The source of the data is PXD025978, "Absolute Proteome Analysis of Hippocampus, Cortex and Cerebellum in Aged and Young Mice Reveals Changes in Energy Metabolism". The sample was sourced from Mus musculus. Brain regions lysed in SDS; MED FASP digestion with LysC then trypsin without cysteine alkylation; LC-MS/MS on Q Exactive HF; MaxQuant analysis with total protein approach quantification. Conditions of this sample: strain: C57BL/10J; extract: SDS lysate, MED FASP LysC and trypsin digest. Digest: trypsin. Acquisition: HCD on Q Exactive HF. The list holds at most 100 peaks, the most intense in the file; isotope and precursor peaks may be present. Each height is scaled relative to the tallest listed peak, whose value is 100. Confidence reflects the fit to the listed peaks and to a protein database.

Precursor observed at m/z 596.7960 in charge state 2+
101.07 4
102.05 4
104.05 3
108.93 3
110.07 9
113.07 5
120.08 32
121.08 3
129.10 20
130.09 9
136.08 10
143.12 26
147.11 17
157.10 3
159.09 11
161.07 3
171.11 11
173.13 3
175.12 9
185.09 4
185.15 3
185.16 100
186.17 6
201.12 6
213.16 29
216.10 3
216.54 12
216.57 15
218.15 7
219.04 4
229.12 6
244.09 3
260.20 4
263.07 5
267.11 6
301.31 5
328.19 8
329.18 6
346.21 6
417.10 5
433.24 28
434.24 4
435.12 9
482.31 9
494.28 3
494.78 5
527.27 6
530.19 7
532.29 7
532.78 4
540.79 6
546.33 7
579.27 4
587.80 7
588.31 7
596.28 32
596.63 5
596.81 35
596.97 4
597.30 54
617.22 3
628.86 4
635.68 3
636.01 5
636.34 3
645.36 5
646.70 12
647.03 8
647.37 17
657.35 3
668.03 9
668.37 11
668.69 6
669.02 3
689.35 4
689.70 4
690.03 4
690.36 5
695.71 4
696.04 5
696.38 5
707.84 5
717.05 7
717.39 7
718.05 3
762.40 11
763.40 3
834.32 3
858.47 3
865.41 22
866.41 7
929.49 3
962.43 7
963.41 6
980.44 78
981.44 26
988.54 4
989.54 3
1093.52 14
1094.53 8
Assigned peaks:
- y(1) +K, 147.11
- y(2) +A, 218.15
- y(3) +Q, 346.21
- y(4) +S, 433.24
- y(5) +I, 546.33
- y(6) +T, 647.37
- y(7) +D, 762.40
- y(8) +C, 865.41
- y(9) +D, 980.44
- y(10) +L, 1093.52
- b(2) +VL, 213.16
- b(3) +D, 328.19
- y(1)-H2O, 129.10
- y(1)-NH3, 130.09
- y(2)-NH3, 201.12
- y(3)-NH3, 329.18
- y(9)-H2O, 962.43
- y(9)-NH3, 963.41
- a(2), 185.16
- int SQ, 216.10
- int DC, 219.04
- int LD, 229.12
- int DCDT, 435.12
- Imm-Q, 101.07
- a(2) 13C, 186.17
- y(4) 13C, 434.24
- y(7) 13C, 763.40
- y(8) 13C, 866.41
- y(9) 13C, 981.44
What it could be:
1) VLDCDTISQAK, probability 99%
Modified residues: none
Molecular formula: C49H85N13O19S
Calculated mass: 1191.5805 Da
Protein match: Plexin-B1 (Plxnb1, Q8CJH3)
Position in protein: 1755-1765
Observed mass: 1191.577 Da